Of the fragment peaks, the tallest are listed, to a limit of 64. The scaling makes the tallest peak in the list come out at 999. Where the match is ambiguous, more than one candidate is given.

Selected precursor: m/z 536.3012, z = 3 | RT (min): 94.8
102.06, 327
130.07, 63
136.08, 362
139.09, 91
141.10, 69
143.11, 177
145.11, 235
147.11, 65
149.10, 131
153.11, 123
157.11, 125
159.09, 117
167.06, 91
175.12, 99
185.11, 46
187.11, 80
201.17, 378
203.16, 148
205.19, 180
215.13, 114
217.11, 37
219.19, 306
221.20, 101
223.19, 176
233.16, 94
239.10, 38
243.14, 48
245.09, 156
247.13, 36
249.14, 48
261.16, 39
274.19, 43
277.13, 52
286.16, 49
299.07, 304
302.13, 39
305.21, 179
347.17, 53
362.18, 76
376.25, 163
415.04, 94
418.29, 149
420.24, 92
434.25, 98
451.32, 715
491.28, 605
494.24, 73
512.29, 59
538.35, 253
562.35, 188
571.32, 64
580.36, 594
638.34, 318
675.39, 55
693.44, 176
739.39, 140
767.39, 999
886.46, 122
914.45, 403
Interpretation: [iTRAQ8plex]-ADFEFLEK[iTRAQ8plex] (prob. 99%)
Mods: an iTRAQ 8-plex tag on the N-terminus and an iTRAQ 8-plex tag on K8
Molecular formula: C61[13C]14H115N15[15N]2O21
Theoretical neutral mass: 1605.8864 Da
Share of listed intensity explained: 46%
Bonds covered: 7 of 7
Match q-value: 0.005
Source protein: Xylose isomerase (Lalb_Chr11g0072331, A0A6A5P624)
Residues the ladder does not order: none
Marked peaks:
102.06, 327 "none"
130.07, 63 "none"
136.08, 362 "none"
139.09, 91 "none"
141.10, 69 "none"
143.11, 177 "none"
145.11, 235 "none"
147.11, 65 "none"
149.10, 131 "none"
153.11, 123 "none"
157.11, 125 "none"
159.09, 117 "none"
167.06, 91 "none"
175.12, 99 "none"
185.11, 46 "none"
187.11, 80 "none"
201.17, 378 "none"
203.16, 148 "none"
205.19, 180 "none"
215.13, 114 "none"
217.11, 37 "none"
219.19, 306 "none"
221.20, 101 "none"
223.19, 176 "none"
233.16, 94 "internal-FL-CO"
239.10, 38 "none"
243.14, 48 "none"
245.09, 156 "none"
247.13, 36 "none"
249.14, 48 "none"
261.16, 39 "internal-FL"
274.19, 43 "none"
277.13, 52 "none"
286.16, 49 "none"
299.07, 304 "none"
302.13, 39 "none"
305.21, 179 "intact tag"
347.17, 53 "none"
362.18, 76 "none"
376.25, 163 "b1"
415.04, 94 "none"
418.29, 149 "none"
420.24, 92 "none"
434.25, 98 "none"
451.32, 715 "y1"
491.28, 605 "b2"
494.24, 73 "none"
512.29, 59 "none"
538.35, 253 "none"
562.35, 188 "y2-H2O"
571.32, 64 "none"
580.36, 594 "y2"
638.34, 318 "b3"
675.39, 55 "none"
693.44, 176 "y3"
739.39, 140 "a4"
767.39, 999 "b4"
886.46, 122 "a5"
914.45, 403 "b5"

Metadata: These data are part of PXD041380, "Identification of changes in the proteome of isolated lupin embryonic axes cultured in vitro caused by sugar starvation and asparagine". The study's record names Lupinus albus and Lupinus mutabilis. Conditions of this sample: material: embryonic axes; time: 96 h in vitro culture; medium: Heller medium. enzyme=trypsin. Spectrometer: Q Exactive.